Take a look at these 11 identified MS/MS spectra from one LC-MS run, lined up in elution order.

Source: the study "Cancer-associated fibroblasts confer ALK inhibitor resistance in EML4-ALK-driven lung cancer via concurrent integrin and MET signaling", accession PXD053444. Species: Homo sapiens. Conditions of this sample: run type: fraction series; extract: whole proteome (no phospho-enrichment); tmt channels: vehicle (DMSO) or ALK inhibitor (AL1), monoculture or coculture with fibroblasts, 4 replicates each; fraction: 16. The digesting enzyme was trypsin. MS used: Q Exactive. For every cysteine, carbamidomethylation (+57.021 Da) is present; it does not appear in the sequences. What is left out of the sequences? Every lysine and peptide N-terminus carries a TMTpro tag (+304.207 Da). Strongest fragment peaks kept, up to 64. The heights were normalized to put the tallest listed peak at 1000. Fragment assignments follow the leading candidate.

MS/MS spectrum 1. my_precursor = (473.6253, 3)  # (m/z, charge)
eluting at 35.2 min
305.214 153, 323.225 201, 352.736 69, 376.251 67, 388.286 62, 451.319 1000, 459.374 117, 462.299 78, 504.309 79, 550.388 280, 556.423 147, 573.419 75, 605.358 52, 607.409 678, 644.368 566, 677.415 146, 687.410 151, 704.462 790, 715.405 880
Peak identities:
* 305.214 = tag ion
* 352.736 = y4++
* 451.319 = y1+
* 462.299 = a2+
* 550.388 = y2+
* 607.409 = y3+
* 644.368 = b4+
* 687.410 = a5+
* 704.462 = y4+
* 715.405 = b5+
Rank 1: GQPGAPGVK
Probability correct: 99%
Other contenders: none in contention
Mods: only the fixed ones; Precursor error: +0.2 ppm; Cleavages seen: 5 of 8; Protein match: Collagen alpha-2(I) chain (COL1A2, P08123); Taxon: Homo sapiens

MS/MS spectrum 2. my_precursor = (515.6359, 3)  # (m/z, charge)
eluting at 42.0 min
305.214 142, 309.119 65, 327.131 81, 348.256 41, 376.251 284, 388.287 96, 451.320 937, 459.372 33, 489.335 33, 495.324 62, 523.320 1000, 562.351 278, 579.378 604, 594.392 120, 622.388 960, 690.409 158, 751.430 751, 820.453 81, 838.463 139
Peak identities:
* 305.214 = tag ion
* 348.256 = a1+
* 376.251 = b1+
* 451.320 = y1+
* 495.324 = a2+
* 523.320 = b2+
* 562.351 = y2-NH3+
* 579.378 = y2+
* 594.392 = a3+
* 622.388 = b3+
* 690.409 = y3-NH3+
* 751.430 = b4+
* 820.453 = b5-H2O+
* 838.463 = b5+
Rank 1: AFVESQQK
Probability correct: 99%
Other contenders: none in contention
Mods: only the fixed ones; Precursor error: +0.2 ppm; Cleavages seen: 7 of 7; Protein match: Microtubule-actin cross-linking factor 1, isoforms 1/2/3/4/5 (MACF1, Q9UPN3); Taxon: Homo sapiens

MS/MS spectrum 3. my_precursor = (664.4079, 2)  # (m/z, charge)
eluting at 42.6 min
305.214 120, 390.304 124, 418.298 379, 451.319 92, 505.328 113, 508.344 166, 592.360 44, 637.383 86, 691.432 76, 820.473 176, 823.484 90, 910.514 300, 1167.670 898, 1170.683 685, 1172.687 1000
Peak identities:
* 305.214 = tag ion
* 390.304 = a1+
* 418.298 = b1+
* 451.319 = y1+
* 505.328 = b2+
* 508.344 = y2+
* 592.360 = b3+
* 637.383 = y3+
* 691.432 = b4+
* 820.473 = b5+
* 823.484 = y5+
* 910.514 = y6+
Rank 1: ISSVEGK
Probability correct: 99%
Other contenders: none in contention
Mods: only the fixed ones; Precursor error: +0.6 ppm; Cleavages seen: 6 of 6; Protein match: Protein O-mannosyl-transferase TMTC3 (TMTC3, Q6ZXV5); Taxon: Homo sapiens

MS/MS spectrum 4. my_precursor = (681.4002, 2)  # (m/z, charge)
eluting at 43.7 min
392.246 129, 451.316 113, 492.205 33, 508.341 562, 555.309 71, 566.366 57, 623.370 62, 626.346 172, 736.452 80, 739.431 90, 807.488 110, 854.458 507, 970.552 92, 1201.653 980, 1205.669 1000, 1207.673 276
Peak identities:
* 392.246 = b1+
* 451.316 = y1+
* 508.341 = y2+
* 555.309 = b2+
* 623.370 = y3+
* 626.346 = b3+
* 736.452 = y4+
* 739.431 = b4+
* 807.488 = y5+
* 854.458 = b5+
* 970.552 = y6+
Rank 1: SYALDGK
Probability correct: 99%
Other contenders: none in contention
Mods: only the fixed ones; Precursor error: +0.8 ppm; Cleavages seen: 6 of 6; Protein match: Regulator of microtubule dynamics protein 3 (RMDN3, Q96TC7); Taxon: Homo sapiens

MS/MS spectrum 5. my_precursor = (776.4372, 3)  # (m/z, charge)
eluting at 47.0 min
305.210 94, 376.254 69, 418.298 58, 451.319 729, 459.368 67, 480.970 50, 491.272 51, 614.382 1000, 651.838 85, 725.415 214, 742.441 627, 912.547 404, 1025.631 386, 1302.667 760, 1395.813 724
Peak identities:
* 418.298 = b1+
* 451.319 = y1+
* 614.382 = y2+
* 651.838 = b9++
* 725.415 = y3-NH3+
* 742.441 = y3+
* 912.547 = y5+
* 1025.631 = y6+
* 1302.667 = b9+
Rank 1: LRNAGNEQDLGIQYK
Probability correct: 90%
Other contenders: none in contention
Mods: only the fixed ones; Precursor error: +0.3 ppm; Cleavages seen: 6 of 14; Protein match: Catenin alpha-1 (CTNNA1, P35221); Taxon: Homo sapiens

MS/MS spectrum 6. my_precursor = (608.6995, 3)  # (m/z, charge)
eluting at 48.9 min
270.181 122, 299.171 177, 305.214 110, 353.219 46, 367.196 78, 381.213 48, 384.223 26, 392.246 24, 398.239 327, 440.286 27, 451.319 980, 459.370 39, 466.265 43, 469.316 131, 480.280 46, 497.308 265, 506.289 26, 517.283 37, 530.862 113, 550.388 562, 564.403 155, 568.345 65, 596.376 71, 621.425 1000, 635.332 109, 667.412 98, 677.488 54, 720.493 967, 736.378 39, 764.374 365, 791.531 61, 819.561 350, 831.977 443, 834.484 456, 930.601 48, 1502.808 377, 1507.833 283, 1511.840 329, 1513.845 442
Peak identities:
* 305.214 = tag ion
* 392.246 = b1+
* 451.319 = y1+
* 506.289 = b2+
* 517.283 = b6++
* 530.862 = y6++
* 564.403 = y2+
* 635.332 = b3+
* 677.488 = y3+
* 736.378 = a4+
* 764.374 = b4+
* 791.531 = y4+
* 930.601 = y5-NH3+
Rank 1: SNEELRNLIK
Probability correct: 99%
Other contenders: none in contention
Mods: only the fixed ones; Precursor error: +0.3 ppm; Cleavages seen: 8 of 9; Protein match: Laminin subunit beta-1 (LAMB1, P07942); Taxon: Homo sapiens

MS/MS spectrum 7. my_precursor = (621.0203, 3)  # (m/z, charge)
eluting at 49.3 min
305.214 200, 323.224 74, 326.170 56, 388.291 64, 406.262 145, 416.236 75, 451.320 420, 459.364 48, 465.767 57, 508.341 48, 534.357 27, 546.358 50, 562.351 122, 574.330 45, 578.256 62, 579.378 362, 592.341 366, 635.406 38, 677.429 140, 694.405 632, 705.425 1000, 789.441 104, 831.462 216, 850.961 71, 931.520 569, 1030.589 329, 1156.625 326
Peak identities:
* 305.214 = tag ion
* 326.170 = PEV internal
* 406.262 = b1+
* 416.236 = y4++
* 451.320 = y1+
* 465.767 = y5++
* 562.351 = y2-NH3+
* 574.330 = b2-H2O+
* 578.256 = PEVHD internal
* 579.378 = y2+
* 592.341 = b2+
* 677.429 = a3+
* 694.405 = y3+
* 705.425 = b3+
* 831.462 = y4+
* 931.520 = b5+
* 1030.589 = b6+
* 1156.625 = y7+
Rank 1: TWIPEVHDQK
Probability correct: 99%
Other contenders: none in contention
Mods: only the fixed ones; Precursor error: -0.0 ppm; Cleavages seen: 8 of 9; Protein match: ATP-dependent RNA helicase DDX24 (DDX24, Q9GZR7); Taxon: Homo sapiens

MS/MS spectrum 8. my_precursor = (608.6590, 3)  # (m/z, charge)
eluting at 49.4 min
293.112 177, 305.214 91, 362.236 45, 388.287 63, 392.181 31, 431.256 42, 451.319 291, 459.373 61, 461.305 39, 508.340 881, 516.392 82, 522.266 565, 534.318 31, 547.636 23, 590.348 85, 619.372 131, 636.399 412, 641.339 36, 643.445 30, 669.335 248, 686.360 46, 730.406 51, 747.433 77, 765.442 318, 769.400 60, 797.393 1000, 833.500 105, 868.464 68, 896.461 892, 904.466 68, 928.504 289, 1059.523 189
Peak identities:
* 293.112 = YE internal
* 305.214 = tag ion
* 362.236 = b1+
* 392.181 = VYE internal
* 451.319 = y1+
* 508.340 = y2+
* 522.266 = b2+
* 619.372 = y3-NH3+
* 636.399 = y3+
* 641.339 = a3+
* 669.335 = b3+
* 747.433 = y4-H2O+
* 765.442 = y4+
* 769.400 = a4+
* 797.393 = b4+
* 868.464 = a5+
* 896.461 = b5+
* 928.504 = y5+
* 1059.523 = b6+
Rank 1: GCFQVYEQGK
Probability correct: 99%
Other contenders: none in contention
Mods: only the fixed ones; Precursor error: +1.0 ppm; Cleavages seen: 9 of 9; Protein match: Activin receptor type-1 (ACVR1, Q04771); Taxon: Homo sapiens

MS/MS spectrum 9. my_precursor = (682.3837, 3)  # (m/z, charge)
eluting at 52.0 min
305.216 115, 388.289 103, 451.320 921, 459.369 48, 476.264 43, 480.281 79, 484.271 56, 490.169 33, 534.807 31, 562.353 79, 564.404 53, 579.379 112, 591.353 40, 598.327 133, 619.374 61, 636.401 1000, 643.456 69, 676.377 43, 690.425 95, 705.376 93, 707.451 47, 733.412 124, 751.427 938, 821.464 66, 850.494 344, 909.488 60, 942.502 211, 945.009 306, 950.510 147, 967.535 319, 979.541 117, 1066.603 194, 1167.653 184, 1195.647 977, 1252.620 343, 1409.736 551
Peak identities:
* 305.216 = tag ion
* 451.320 = y1+
* 484.271 = b5++
* 562.353 = y2-NH3+
* 579.379 = y2+
* 591.353 = b2-NH3+
* 598.327 = b7++
* 619.374 = y3-NH3+
* 636.401 = y3+
* 676.377 = prec-H2O+++
* 690.425 = b3-NH3+
* 705.376 = b9++
* 707.451 = b3+
* 733.412 = y4-H2O+
* 751.427 = y4+
* 821.464 = b4-NH3+
* 850.494 = y5+
* 950.510 = b5-NH3+
* 967.535 = b5+
* 979.541 = y6+
* 1066.603 = b6+
* 1167.653 = a7+
* 1195.647 = b7+
* 1409.736 = b9+
Rank 1: RFVMEVEVDGQK
Probability correct: 99%
Other contenders: none in contention
Mods: only the fixed ones; Precursor error: +1.0 ppm; Cleavages seen: 8 of 11

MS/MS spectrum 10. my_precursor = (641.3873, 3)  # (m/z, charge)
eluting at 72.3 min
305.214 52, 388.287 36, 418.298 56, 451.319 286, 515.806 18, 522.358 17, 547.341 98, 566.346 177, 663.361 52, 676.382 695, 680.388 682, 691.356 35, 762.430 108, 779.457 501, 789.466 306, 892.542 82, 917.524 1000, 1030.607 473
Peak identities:
* 305.214 = tag ion
* 418.298 = b1+
* 451.319 = y1+
* 547.341 = b2+
* 566.346 = y2+
* 663.361 = y3-NH3+
* 676.382 = b3+
* 680.388 = y3+
* 762.430 = y4-NH3+
* 779.457 = y4+
* 789.466 = b4+
* 892.542 = y5+
* 917.524 = b5+
* 1030.607 = b6+
Rank 1: IEELQLIVNDK
Probability correct: 99%
Other contenders: none in contention
Mods: only the fixed ones; Precursor error: +1.0 ppm; Cleavages seen: 10 of 10; Protein match: 26S proteasome regulatory subunit 8 (PSMC5, P62195); Taxon: Homo sapiens

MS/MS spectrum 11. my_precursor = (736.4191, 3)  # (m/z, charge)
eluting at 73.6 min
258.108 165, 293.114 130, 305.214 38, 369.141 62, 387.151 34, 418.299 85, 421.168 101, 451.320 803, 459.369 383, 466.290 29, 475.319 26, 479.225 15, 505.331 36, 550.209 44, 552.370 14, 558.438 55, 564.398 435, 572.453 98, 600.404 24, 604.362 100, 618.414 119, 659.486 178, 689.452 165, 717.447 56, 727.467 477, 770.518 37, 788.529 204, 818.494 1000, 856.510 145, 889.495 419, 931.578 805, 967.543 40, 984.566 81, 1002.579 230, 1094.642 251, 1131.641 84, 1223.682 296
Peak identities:
* 258.108 = EQ internal
* 293.114 = YE internal
* 305.214 = tag ion
* 369.141 = EQE-H2O internal
* 387.151 = EQE internal
* 418.299 = b1+
* 421.168 = YEQ internal
* 451.320 = y1+
* 505.331 = b2+
* 564.398 = y2+
* 600.404 = b3-H2O+
* 618.414 = b3+
* 689.452 = b4+
* 727.467 = y3+
* 818.494 = b5+
* 856.510 = y4+
* 931.578 = b6+
* 967.543 = y5-NH3+
* 984.566 = y5+
* 1094.642 = b7+
* 1223.682 = b8+
Rank 1: LSLAEIYEQEYIK
Probability correct: 99%
Other contenders: none in contention
Mods: only the fixed ones; Precursor error: -1.2 ppm; Cleavages seen: 12 of 12; Protein match: U3 small nucleolar ribonucleoprotein protein MPP10 (MPHOSPH10, O00566); Taxon: Homo sapiens